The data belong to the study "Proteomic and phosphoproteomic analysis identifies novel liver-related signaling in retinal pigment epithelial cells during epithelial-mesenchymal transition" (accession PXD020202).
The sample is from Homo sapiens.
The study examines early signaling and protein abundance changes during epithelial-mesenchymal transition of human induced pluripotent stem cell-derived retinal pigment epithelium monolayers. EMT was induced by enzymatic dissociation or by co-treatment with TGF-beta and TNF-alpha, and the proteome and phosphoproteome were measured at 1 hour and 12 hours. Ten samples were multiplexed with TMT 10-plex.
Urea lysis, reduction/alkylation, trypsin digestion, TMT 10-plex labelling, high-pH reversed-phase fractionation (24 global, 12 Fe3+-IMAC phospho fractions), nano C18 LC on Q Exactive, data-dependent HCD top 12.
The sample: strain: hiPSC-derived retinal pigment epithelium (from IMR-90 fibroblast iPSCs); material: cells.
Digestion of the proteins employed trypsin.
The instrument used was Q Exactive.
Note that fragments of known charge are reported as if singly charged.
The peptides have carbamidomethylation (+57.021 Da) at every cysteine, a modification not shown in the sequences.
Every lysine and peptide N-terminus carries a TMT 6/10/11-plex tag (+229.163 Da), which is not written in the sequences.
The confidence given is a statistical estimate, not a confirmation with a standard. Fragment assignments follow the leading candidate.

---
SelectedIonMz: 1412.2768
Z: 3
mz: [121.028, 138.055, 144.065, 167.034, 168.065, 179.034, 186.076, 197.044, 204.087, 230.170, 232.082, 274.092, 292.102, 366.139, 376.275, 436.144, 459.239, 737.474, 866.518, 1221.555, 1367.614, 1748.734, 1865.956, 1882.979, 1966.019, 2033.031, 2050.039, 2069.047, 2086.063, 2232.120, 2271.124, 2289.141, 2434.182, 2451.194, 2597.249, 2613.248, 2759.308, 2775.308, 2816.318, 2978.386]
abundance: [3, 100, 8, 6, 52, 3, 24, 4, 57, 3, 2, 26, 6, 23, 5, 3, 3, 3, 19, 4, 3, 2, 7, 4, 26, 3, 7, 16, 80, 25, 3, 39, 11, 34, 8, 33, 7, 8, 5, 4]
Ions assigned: none
Possible peptides: no reliable match